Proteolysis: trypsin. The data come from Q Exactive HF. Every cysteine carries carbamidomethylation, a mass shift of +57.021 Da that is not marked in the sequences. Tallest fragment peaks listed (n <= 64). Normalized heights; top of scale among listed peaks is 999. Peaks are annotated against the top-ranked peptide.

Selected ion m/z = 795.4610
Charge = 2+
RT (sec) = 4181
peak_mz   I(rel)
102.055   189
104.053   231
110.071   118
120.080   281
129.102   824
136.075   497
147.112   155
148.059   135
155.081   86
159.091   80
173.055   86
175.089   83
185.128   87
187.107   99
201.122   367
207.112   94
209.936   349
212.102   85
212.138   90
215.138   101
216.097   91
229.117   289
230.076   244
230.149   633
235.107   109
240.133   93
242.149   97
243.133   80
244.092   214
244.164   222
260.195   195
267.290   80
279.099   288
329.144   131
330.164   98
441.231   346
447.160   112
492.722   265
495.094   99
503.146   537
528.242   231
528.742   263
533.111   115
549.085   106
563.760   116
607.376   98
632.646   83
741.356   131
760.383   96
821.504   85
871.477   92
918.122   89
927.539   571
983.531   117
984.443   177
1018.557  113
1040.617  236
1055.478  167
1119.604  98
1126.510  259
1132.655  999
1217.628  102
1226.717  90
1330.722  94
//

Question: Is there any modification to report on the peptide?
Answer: None to report.

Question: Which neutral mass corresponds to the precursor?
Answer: The m/z less the proton mass (1.00728), all multiplied by 2, is 1588.907 Da.

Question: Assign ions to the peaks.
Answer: y1+ +K (147.112), y2+ +L (260.195), y5+ +YAI (607.376), y7+ +TL (821.504), y10+ +PVD (1132.655), b2+ +DI (229.117), b3+ +T (330.164), b9+ (983.531), b11+ +YA (1217.628), b12+ +I (1330.722), y1-H2O+ (129.102), b4-NH3+ (441.231), a2+ (201.122), Y immonium (136.075)

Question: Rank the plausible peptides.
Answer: DITKPVDTLYAILK [0.99]

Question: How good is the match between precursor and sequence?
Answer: The theoretical value, m/z 795.4611, yields a relative error of -0.1 ppm.

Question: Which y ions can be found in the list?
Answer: y1, y2, y5, y7 and y10.